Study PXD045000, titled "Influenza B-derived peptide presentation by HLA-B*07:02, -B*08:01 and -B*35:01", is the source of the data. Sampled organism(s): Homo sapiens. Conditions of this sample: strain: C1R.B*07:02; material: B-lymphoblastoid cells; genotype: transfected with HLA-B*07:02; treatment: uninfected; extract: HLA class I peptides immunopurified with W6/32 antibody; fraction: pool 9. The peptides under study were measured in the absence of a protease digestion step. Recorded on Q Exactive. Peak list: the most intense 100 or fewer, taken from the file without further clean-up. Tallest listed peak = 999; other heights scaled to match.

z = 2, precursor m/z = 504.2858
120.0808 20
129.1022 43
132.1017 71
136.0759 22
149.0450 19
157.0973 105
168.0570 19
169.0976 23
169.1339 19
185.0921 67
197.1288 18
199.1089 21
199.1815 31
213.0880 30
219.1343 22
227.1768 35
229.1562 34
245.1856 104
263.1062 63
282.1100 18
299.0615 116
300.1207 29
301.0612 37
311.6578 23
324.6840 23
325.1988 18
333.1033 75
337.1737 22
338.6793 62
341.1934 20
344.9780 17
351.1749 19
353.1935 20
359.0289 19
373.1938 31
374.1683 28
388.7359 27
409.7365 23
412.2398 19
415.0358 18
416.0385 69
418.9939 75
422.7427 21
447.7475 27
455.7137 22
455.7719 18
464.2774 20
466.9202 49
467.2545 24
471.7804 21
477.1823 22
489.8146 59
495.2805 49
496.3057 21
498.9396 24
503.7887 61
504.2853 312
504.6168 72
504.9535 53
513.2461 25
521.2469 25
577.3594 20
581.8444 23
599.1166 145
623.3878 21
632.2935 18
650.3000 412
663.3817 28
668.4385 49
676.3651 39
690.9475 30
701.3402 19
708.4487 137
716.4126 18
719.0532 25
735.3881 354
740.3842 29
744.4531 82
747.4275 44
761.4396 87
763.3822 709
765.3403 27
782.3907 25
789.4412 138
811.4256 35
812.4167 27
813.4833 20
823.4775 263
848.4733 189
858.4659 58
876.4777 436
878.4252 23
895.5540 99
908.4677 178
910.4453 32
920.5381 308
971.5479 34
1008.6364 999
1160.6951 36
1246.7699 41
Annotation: y1 = 132.1017 | y2 = 245.1856 | y6 = 708.4487 | y7 = 823.4775 | y7^2+ = 412.2398 | y8 = 920.5381 | b2 = 185.0921 | b3 = 300.1207 | b5 = 513.2461 | b6 = 650.3000 | b7 = 763.3822 | b8 = 876.4777 | y2-H2O = 227.1768 | b3-H2O = 282.1100 | b6-H2O = 632.2935 | b7-H2O^2+ = 373.1938 | b8-H2O = 858.4659 | a2 = 157.0973 | a7 = 735.3881 | a8 = 848.4733 | precursor-H2O^2+ = 495.2805 | precursor^2+ = 504.2853
Ranking:
1) SPDGRHLLL	very strong
PTMs: none
Formula: C44H74N14O13
Mass error: +1.1 ppm
Bonds covered: 7 of 8
Taxon: Homo sapiens
Precursor neutral mass: 1006.557 Da
Order taken from the database: G4-R5